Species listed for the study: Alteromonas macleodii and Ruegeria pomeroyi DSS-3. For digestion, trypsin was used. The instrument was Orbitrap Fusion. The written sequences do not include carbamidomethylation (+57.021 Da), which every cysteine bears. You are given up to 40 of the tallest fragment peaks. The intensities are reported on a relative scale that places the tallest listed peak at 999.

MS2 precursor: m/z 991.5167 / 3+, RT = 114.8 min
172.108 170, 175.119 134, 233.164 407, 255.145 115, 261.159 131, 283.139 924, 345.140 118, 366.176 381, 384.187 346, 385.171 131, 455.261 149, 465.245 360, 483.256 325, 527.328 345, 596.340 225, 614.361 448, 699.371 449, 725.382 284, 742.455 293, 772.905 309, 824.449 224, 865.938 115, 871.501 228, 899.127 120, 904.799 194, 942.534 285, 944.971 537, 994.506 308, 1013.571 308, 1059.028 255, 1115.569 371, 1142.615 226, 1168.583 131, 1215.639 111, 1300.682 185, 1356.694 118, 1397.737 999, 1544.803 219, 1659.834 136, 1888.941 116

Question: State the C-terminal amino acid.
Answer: R, arginine.

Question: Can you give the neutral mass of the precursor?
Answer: (m/z − 1.00728) × 3 = 2971.528 Da.

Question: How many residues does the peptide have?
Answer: Residue count: 29.

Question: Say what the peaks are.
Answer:
* 175.119 = y1
* 233.164 = a2
* 261.159 = b2
* 283.139 = PGQ internal
* 345.140 = GTAD internal
* 384.187 = PGQT internal
* 385.171 = PSAE internal
* 483.256 = PGQTV internal
* 527.328 = y5
* 596.340 = PGQTVL internal
* 614.361 = y6
* 699.371 = y14 2+
* 742.455 = y7
* 772.905 = y15 2+
* 865.938 = y17 2+
* 871.501 = y8
* 904.799 = y27 3+
* 942.534 = y9
* 944.971 = y19 2+
* 994.506 = y20 2+
* 1013.571 = y10
* 1059.028 = y21 2+
* 1115.569 = y22 2+
* 1142.615 = y11
* 1300.682 = y13
* 1356.694 = y27 2+
* 1397.737 = y14
* 1544.803 = y15
* 1659.834 = y16
* 1888.941 = y19

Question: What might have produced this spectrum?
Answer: FLPGQTVLEVGTADFPSAEAAEKSPLAAR
Certainty: secure, 99%